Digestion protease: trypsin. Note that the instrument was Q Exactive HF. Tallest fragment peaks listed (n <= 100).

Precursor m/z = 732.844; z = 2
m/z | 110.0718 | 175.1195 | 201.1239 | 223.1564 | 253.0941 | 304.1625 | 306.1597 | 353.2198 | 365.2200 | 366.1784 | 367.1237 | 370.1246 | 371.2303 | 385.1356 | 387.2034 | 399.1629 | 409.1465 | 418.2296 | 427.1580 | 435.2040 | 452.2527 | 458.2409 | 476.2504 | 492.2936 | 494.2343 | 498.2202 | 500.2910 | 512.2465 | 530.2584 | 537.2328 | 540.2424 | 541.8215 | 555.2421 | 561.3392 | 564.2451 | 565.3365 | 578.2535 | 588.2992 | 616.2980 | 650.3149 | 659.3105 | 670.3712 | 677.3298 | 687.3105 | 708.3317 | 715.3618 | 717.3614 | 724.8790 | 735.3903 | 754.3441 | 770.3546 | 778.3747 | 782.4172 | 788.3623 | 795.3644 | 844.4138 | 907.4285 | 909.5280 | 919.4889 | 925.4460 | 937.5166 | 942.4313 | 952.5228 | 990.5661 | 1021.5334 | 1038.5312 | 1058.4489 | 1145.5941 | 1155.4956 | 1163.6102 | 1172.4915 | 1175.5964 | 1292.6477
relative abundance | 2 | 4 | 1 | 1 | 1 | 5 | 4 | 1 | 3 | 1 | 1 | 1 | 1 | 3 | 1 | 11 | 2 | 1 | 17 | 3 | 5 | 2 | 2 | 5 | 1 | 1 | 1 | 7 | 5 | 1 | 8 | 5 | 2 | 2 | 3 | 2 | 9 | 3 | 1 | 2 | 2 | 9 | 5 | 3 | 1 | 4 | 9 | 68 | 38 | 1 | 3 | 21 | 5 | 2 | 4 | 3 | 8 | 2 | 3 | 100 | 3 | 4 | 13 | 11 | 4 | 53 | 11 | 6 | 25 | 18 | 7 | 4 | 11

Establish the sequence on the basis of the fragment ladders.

The uncharged mass of the precursor at m/z 732.844 (2+) is 1463.673 Da.

y ladder, starting at 19.018 for water plus a proton, read from the C-terminus:
y1 175.1195: +156.1017 = R
y2 306.1597: +131.0402 = M
y3 435.2040: +129.0443 = E
y4 564.2451: +129.0411 = E
y5 677.3298: +113.0847 = L/I
y6 778.3747: +101.0449 = T
y7 925.4460: +147.0713 = F
y8 1038.5312: +113.0852 = L/I
y9 1175.5964: +137.0652 = H
Gap between the last y ion and the whole peptide (MH+): 289.08 = a gap that fits C(+57.02) + E (order open)

b series from the N-terminal end, starting value H+ (1.007):
b 427.1580: +426.1507 = an open gap
b 540.2424: +113.0844 = L/I
b 687.3105: +147.0681 = F
b 788.3623: +101.0518 = T

These singly charged ions give only part of the sequence: {289.08}HLFTLEEMR. Mass does not tell L from I, so L stands for either.

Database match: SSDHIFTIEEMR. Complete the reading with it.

289.08 = SSD (calculated 289.091)
Whole peptide: calculated 1463.671 Da, measured 1463.673.

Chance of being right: 99%
Peak labels:
H immonium: 110.0718
y1+: 175.1195
int DH: 253.0941
y2+: 306.1597
int DHI: 366.1784
a4+: 399.1629
b4-H2O+: 409.1465
b4+: 427.1580
y3+: 435.2040
a5+: 512.2465
b5+: 540.2424
y4+: 564.2451
y9++: 588.2992
y5+: 677.3298
b6+: 687.3105
b7-H2O+: 770.3546
y6+: 778.3747
b7+: 788.3623
y7-H2O+: 907.4285
y7+: 925.4460
y8+: 1038.5312
y9+: 1175.5964